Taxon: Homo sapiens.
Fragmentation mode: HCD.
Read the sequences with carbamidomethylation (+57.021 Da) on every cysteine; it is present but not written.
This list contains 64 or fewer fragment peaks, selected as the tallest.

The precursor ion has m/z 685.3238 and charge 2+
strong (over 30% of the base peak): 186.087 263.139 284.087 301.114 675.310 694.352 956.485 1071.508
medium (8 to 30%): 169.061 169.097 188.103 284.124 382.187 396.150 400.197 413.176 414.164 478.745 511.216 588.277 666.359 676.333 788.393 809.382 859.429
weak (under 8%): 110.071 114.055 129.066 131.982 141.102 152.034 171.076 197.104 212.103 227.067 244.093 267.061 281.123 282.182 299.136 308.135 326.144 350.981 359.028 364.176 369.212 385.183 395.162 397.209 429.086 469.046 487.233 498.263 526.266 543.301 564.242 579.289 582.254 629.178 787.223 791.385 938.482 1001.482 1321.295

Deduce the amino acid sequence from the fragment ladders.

The precursor at m/z 685.3238, charge 2+, has a neutral mass of 1368.633 Da.

From the C-terminus, the y series, with water plus one proton (19.018) as its origin:
y2 263.139: +244.121 = a mass that would fit F + P, or L/I + M
y3 400.197: +137.058 = H
y4 487.233: +87.036 = S
y5 588.277: +101.044 = T
y6 675.310: +87.033 = S
y7 788.393: +113.083 = L/I
y8 859.429: +71.036 = A
y9 956.485: +97.056 = P
y10 1071.508: +115.023 = D
Interval from the last y ion to the full peptide (MH+): 298.13 = an unresolved gap

From the N-terminus, the b series, with one proton (1.007) as its origin:
b1 114.055: +113.048 = A with the terminal +42.01
b2 171.076: +57.021 = G
b3 299.136: +128.060 = Q
b4 414.164: +115.028 = D
b5 511.216: +97.052 = P
b6 582.254: +71.038 = A

These steps get as far as [+42.0106]-AGQDPALSTSH<gap 244.121>, leaving the gaps open. L is written for L/I.

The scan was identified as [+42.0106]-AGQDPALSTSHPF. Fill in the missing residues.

Gap 244.121 -> PF (244.121)
Its calculated mass is 1368.631 Da, and the precursor gives 1368.633.

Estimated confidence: 99%
Ion assignments: y2 = 263.139, y3 = 400.197, y4 = 487.233, y5 = 588.277, y6 = 675.310, y7 = 788.393, y8 = 859.429, y9 = 956.485, y9^2 = 478.745, y10 = 1071.508, b1 = 114.055, b2 = 171.076, b3 = 299.136, b4 = 414.164, b5 = 511.216, b6 = 582.254, y3-18 = 382.187, y9-18 = 938.482, b3-18 = 281.123, b4-18 = 396.150, b6-18 = 564.242, int. PA-28 = 141.102, int. PA = 169.097, int. GQ = 186.087, int. QD = 244.093, int. PAL = 282.182, int. DPA = 284.124, int. GQD = 301.114, int. TSH-18 = 308.135, int. TSH = 326.144, int. PALS = 369.212, int. DPAL = 397.209, int. STSH = 413.176, imm H = 110.071